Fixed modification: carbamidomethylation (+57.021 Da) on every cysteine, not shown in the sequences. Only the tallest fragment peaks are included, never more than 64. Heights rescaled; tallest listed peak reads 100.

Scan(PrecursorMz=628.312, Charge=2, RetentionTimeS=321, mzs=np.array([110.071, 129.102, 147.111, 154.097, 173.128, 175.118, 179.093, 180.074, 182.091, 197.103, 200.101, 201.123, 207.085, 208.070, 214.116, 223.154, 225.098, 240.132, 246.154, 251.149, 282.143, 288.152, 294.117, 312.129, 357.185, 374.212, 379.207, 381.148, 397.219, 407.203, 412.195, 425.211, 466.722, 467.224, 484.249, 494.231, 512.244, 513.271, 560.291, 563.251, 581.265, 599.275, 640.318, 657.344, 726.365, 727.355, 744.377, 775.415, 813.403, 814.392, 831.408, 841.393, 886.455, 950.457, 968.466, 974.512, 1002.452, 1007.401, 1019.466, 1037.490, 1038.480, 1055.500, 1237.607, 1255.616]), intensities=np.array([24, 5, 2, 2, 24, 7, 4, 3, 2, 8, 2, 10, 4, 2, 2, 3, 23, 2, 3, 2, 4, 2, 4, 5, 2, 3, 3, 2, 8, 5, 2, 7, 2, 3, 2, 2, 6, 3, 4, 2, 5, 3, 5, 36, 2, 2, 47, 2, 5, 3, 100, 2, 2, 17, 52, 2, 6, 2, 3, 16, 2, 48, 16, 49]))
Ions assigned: y(1)+ (175.118) | y(2)+ (246.154) | y(3)+ (374.212) | y(4)+ (560.291) | y(5)+ (657.344) | y(6)+ (744.377) | y(7)+ (831.408) | y(8)+ (968.466) | y(9)+ (1055.500) | b(2)+ (201.123) | b(3)+ (288.152) | b(4)+ (425.211) | b(5)+ (512.244) | b(6)+ (599.275) | y(3)-NH3+ (357.185) | y(5)-NH3+ (640.318) | y(6)-H2O+ (726.365) | y(6)-NH3+ (727.355) | y(7)-H2O+ (813.403) | y(8)-H2O+ (950.457) | y(9)-H2O+ (1037.490) | y(9)-NH3+ (1038.480) | b(4)-H2O+ (407.203) | b(5)-H2O+ (494.231) | b(6)-H2O+ (581.265) | a(2)+ (173.128) | a(4)+ (397.219) | a(5)+ (484.249) | precursor+ (1255.616) | int. SH-CO (197.103) | int. QA (200.101) | int. SH-H2O (207.085) | int. SH (225.098) | int. SHS-H2O (294.117) | int. SHS (312.129) | int. PWQ (412.195) | imm. H (110.071)
Top candidate: SLSHSSPWQAR
Assignment confidence: confident
Could also be: none
Elemental formula: C54H82N18O17; Theoretical neutral mass: 1254.6105 Da; Matched intensity: 86%; Backbone bonds with an ion: 9 of 10; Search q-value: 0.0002; Stretches of unproven order: S1-L2

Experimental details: Digestion of the proteins employed trypsin. Data were collected on Orbitrap Fusion Lumos.